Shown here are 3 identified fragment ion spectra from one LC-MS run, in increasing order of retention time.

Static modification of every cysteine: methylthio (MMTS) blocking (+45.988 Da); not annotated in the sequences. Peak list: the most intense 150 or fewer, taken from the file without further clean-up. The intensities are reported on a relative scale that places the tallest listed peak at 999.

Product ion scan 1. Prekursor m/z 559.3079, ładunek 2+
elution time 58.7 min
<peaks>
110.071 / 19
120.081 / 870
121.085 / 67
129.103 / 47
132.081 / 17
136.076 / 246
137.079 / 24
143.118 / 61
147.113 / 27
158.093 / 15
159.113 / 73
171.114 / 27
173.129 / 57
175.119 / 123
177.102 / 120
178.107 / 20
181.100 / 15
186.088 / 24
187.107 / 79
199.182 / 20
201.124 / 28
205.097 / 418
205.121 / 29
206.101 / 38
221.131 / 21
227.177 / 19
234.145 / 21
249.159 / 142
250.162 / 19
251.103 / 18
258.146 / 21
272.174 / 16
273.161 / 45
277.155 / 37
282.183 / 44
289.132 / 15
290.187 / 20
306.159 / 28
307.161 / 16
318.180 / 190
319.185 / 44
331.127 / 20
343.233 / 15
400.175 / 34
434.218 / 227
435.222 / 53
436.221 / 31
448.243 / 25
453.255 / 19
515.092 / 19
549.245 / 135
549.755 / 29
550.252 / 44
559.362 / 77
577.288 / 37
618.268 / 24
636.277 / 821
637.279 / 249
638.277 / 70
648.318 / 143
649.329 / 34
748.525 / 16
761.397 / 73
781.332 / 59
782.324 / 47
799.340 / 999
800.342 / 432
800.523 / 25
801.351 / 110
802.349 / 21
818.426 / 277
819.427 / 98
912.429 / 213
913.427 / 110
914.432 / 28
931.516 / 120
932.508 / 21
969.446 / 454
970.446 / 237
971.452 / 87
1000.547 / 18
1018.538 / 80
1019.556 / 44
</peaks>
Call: VSLGLAEDVSK
Probability correct: 90%
Fragment assignments: 129.103 y_1-H2O, 147.113 y_1, 159.113 a_2, 187.107 b_2, 234.145 y_2, 282.183 b_3-H2O, 448.243 y_4, 577.288 y_5, 648.318 y_6, 761.397 y_7, 818.426 y_8, 819.427 y_8+i, 931.516 y_9, 1000.547 y_10-H2O, 1018.538 y_10
Another precursor seems to contribute: FGLYSDQMR (2+), giving 175.119 y_1, 205.097 b_2, 306.159 y_2, 318.180 b_3, 434.218 y_3, 549.245 y_4, 636.277 y_5, 799.340 y_6, 912.429 y_7, 969.446 y_8

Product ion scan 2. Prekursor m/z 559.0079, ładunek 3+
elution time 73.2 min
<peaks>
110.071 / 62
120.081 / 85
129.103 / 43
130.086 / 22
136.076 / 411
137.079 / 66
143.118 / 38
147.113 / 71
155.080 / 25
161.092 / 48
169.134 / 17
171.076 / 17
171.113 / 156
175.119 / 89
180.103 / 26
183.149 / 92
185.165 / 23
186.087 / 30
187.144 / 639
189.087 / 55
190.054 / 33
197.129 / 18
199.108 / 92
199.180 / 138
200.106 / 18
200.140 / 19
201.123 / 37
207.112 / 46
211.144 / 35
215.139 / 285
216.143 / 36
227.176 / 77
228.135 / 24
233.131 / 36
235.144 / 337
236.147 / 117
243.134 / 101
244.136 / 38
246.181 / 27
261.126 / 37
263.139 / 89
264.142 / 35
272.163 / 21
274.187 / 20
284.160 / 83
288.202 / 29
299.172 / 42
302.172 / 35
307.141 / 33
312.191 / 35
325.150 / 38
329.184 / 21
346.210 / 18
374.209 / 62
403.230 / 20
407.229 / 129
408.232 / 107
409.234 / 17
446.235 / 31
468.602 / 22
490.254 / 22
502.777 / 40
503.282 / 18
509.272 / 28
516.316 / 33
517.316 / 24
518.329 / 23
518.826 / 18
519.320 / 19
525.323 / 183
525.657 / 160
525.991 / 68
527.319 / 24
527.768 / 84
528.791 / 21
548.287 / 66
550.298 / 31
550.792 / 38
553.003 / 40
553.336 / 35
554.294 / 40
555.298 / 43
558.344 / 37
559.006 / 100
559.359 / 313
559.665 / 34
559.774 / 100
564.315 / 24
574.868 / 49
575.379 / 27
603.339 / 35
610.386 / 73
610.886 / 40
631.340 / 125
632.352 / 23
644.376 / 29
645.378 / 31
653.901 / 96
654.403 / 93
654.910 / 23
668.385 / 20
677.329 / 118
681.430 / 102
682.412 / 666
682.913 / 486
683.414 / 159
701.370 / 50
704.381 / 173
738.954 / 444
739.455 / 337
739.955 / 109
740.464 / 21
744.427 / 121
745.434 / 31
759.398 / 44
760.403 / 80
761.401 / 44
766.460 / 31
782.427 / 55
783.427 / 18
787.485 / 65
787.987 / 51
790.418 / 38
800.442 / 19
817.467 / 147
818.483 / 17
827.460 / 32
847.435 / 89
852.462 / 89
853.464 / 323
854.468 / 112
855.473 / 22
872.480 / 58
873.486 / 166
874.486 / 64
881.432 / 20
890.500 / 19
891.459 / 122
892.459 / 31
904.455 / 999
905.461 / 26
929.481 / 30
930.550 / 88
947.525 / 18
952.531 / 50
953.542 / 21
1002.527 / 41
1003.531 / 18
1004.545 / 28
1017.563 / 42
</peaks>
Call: TPLGSALLRPNPVLAR
Probability correct: 99%
Fragment assignments: 171.113 a_2, 175.119 y_1, 199.108 b_2, 272.163 internal SAL, 312.191 b_3, 329.184 internal LGSA, 509.272 b_6-H2O, 518.329 y_9^2, 518.826 y_9^2+i, 525.323 y_15^3, 525.657 y_15^3+i, 525.991 y_15^3+2i, 553.003 precursor-H2O^3, 553.336 precursor-H2O^3+i, 559.006 precursor^3, 574.868 y_10^2, 610.386 y_11^2, 610.886 y_11^2+i, 653.901 y_12^2, 654.403 y_12^2+i, 654.910 y_12^2+2i, 682.412 y_13^2, 682.913 y_13^2+i, 683.414 y_13^2+2i, 738.954 y_14^2, 739.455 y_14^2+i, 739.955 y_14^2+2i, 766.460 y_7, 787.485 y_15^2, 787.987 y_15^2+i

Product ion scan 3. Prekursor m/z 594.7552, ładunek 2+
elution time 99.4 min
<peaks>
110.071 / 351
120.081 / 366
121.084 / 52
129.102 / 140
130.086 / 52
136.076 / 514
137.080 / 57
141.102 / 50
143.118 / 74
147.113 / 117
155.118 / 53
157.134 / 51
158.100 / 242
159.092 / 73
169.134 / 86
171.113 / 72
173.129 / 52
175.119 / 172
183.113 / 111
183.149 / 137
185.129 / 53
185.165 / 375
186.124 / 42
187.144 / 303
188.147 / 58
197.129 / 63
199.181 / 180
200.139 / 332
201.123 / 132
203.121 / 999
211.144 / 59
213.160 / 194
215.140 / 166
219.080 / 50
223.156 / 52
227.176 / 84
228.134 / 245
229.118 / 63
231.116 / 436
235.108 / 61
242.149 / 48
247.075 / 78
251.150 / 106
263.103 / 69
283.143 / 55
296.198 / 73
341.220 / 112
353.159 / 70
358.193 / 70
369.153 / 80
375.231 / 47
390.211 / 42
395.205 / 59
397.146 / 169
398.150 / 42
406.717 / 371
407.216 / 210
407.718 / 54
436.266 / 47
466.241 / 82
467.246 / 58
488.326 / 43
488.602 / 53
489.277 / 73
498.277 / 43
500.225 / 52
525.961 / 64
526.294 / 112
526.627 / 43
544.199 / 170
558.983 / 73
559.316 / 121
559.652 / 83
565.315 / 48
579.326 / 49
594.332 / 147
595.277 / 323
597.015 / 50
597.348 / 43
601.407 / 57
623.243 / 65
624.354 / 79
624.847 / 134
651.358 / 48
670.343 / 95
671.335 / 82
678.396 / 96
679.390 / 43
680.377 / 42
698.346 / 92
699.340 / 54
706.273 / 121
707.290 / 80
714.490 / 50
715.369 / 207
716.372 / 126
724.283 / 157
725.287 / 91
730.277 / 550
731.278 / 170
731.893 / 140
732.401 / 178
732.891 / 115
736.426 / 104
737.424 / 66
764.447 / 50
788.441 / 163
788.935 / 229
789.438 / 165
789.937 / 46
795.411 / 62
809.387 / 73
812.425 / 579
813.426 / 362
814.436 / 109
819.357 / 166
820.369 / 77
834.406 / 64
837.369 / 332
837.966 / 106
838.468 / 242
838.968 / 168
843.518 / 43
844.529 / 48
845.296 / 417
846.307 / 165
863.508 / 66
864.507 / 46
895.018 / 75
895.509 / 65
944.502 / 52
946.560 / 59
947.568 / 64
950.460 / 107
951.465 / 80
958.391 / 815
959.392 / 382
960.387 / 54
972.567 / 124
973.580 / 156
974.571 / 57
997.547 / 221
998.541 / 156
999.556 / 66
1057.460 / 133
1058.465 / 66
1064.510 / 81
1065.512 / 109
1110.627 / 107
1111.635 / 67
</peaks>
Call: MVLDWCYGR
Probability correct: 99%
Fragment assignments: 136.076 Imm-Y, 137.080 Imm-Y+i, 159.092 Imm-W, 175.119 y_1, 203.121 a_2, 231.116 b_2, 395.205 y_3, 544.199 y_4, 730.277 y_5, 731.278 y_5+i, 958.391 y_7, 959.392 y_7+i, 960.387 y_7+2i, 1057.460 y_8, 1058.465 y_8+i

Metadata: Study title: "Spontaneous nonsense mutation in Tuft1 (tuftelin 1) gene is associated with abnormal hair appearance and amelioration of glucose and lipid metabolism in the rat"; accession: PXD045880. Sample species: Rattus norvegicus. Liver powder solubilised in 1% SDS, reduced with TCEP, alkylated with MMTS, SP4 cleanup, Lys-C/trypsin digestion, C18 desalting; 50 cm C18 nanoLC, 120 min gradient, Orbitrap Exploris 480 DDA with FAIMS (-40/-60 V). Recorded for this sample: strain: BXH6 recombinant inbred; material: liver; genotype: Tuft1 nonsense mutant. Proteolytic enzyme: trypsin. Note that the data were acquired on Orbitrap Exploris 480 with HCD fragmentation.